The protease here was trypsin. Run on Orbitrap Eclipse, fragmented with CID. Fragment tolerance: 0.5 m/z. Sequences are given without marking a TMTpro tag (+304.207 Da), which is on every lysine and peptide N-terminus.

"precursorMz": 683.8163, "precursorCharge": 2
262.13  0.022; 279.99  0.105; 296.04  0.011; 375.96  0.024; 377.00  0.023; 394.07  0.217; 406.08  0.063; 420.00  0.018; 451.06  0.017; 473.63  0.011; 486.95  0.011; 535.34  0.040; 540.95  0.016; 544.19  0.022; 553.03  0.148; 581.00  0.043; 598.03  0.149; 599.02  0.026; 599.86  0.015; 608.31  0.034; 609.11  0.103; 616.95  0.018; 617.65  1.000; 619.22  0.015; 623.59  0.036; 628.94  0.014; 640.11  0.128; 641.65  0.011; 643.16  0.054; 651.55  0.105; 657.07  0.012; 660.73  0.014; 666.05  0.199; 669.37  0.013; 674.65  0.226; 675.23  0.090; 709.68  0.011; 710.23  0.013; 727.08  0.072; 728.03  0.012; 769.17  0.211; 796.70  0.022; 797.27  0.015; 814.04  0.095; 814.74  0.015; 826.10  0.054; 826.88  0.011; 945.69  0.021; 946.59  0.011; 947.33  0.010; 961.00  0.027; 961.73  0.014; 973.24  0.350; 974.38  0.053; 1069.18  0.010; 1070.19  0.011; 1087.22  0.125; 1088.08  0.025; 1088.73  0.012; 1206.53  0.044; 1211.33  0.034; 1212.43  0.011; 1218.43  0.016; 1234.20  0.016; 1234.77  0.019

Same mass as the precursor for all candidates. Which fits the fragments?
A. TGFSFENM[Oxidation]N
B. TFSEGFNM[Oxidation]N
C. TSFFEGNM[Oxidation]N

Choice B (TFSEGFNM[Oxidation]N). Count of matched b and y ions: 7 for A, 15 for B and 10 for C.

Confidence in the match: 99%
Interpreted peaks:
ion	m/z
y2	279.99
y3-H2O	375.96
y3	394.07
b1	406.08
b2	553.03
y5-NH3	581.00
y5	598.03
y5 13C	599.02
b3	640.11
precursor-H2O²⁺	674.65
y6	727.08
y6 13C	728.03
b4	769.17
y7	814.04
b5	826.10
y8	961.00
b6	973.24
b6 13C	974.38
b7	1087.22
b7 13C	1088.08